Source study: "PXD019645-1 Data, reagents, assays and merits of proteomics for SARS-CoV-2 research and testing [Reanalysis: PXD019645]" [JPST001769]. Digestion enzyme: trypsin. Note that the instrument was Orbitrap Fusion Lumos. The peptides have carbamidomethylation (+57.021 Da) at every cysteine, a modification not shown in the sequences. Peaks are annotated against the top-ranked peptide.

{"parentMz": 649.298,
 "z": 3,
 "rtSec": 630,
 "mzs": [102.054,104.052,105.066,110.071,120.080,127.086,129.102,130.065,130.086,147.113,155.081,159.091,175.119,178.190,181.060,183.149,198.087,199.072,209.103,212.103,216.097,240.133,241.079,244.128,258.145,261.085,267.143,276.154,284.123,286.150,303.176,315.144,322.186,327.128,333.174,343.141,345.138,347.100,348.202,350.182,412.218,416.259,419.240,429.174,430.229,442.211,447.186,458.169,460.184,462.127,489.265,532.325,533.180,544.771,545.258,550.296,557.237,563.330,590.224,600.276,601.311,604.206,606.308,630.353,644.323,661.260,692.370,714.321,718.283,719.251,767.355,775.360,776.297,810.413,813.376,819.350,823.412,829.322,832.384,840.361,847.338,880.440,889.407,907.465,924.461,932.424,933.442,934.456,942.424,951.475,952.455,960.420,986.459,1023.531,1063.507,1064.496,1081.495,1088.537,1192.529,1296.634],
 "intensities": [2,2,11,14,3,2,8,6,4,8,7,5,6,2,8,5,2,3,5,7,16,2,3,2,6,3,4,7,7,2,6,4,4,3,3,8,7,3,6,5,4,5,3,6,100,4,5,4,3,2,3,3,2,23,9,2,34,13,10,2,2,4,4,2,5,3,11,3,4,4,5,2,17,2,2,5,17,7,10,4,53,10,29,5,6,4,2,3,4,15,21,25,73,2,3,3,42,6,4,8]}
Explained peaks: 147.113: y(1) +K; 276.154: y(2) +E; 333.174: y(3) +G; 430.229: y(4) +P; 545.258: y(5) +D; 644.323: y(6) +V; 775.360: y(7) +M; 832.384: y(8) +G; 889.407: y(9) +G; 986.459: y(10) +P; 244.128: b(2) +KD; 590.224: b(5) +CGE; 776.297: b(6) +W; 847.338: b(7) +A; 960.420: b(8) +I; 129.102: y(1)-H2O; 130.086: y(1)-NH3; 258.145: y(2)-H2O; 412.218: y(4)-H2O; 829.322: b(7)-H2O; 932.424: a(8); 127.086: internal PG-CO; 155.081: internal PG; 212.103: internal PGG; 284.123: internal PGE; 343.141: internal PGGM; 347.100: internal CGE; 442.211: internal PGGMV; 462.127: internal DCGE; 533.180: internal CGEW; 557.237: internal PGGMVD; 102.054: E immonium; 104.052: M immonium; 159.091: W immonium
Interpretation: KDCGEWAIPGGMVDPGEK - 99%
Mods: only the fixed ones
Calculated monoisotopic mass: 1944.8710 Da
Share of listed intensity explained: 53%